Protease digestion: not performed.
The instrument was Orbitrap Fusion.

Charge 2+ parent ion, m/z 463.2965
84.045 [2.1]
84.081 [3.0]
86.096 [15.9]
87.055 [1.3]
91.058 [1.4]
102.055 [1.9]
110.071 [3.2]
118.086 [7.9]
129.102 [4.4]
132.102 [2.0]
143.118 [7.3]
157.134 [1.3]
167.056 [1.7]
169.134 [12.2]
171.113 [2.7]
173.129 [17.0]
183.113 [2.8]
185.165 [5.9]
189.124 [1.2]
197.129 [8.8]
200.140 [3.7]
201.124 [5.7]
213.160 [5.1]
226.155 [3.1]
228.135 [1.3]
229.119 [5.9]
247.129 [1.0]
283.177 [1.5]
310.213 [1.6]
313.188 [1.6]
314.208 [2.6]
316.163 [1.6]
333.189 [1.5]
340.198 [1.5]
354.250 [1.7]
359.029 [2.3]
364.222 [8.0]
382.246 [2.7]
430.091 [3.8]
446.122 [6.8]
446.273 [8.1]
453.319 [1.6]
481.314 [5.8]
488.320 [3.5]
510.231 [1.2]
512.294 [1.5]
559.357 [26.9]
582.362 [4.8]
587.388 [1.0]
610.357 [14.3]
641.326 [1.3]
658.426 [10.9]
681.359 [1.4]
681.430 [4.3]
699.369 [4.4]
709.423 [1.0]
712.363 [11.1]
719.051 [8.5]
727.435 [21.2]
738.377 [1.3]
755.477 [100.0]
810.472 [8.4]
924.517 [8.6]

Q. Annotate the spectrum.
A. 333.189 is y3 +SRA | 446.273 is y4 +I | 559.357 is y5 +I | 658.426 is y6 +V | 755.477 is y7 +P | 171.113 is b2 +AV | 316.163 is y3-NH3 | 143.118 is a2 | 169.134 is internal-VP-CO | 173.129 is internal-IS-CO | 183.113 is internal-IS-H2O | 185.165 is internal-VI-CO | 197.129 is internal-VP | 201.124 is internal-IS | 213.160 is internal-VI | 310.213 is internal-PVI | 314.208 is internal-IIS | 86.096 is imm. L/I

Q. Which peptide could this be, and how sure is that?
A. AVPVIISRA
Confidence: 99%

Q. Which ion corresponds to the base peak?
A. At m/z 755.477: y7, corresponding to the last 7 residues (PVIISRA), charge 1+.